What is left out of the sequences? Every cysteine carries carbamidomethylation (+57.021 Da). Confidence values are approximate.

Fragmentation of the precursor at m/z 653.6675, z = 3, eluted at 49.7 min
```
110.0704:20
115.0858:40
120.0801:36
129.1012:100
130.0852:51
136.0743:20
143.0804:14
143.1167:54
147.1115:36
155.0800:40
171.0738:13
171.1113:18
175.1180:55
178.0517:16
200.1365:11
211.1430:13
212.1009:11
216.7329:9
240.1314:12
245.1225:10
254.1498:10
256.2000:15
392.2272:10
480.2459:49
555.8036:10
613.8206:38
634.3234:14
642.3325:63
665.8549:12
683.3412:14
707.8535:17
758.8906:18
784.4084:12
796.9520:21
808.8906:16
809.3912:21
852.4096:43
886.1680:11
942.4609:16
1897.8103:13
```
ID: AALSTTMGPGIPLDSN(deam)RTR
P(correct): 0.95
PTMs: deamidation on N16; Taxon: Streptomyces coelicolor; Measured neutral mass: 1957.981 Da; Order not fixed by the main ion series: P9-I11, P12-D14, S15-T18
Peak labels: {"175.1180": "y1", "634.3234": "y5", "480.2459": "y8^2+", "613.8206": "y11^2+", "642.3325": "y12^2+", "707.8535": "y13^2+", "808.8906": "y15^2+", "852.4096": "y16^2+", "143.0804": "b2", "942.4609": "y8-NH3", "115.0858": "a2", "212.1009": "internal GPG", "809.3912": "y15^2+ iso1"}

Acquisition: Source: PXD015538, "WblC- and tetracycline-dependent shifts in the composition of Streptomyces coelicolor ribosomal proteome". The sample was obtained from Streptomyces coelicolor A3(2). YEME cultures treated with 0.25 µg/ml tetracycline for 2 h; 70S ribosomes purified by sucrose gradient, urea denatured, reduced, alkylated, trypsin digested, C18 cleaned; nanoLC C18 100 min gradient, Q Exactive HCD, label-free quantification in MaxQuant. Sample conditions: strain: A3(2); material: 70S ribosome fraction; genotype: wild type; treatment: untreated. Protein digestion was performed with trypsin. Instrument = Q Exactive; fragmentation = HCD.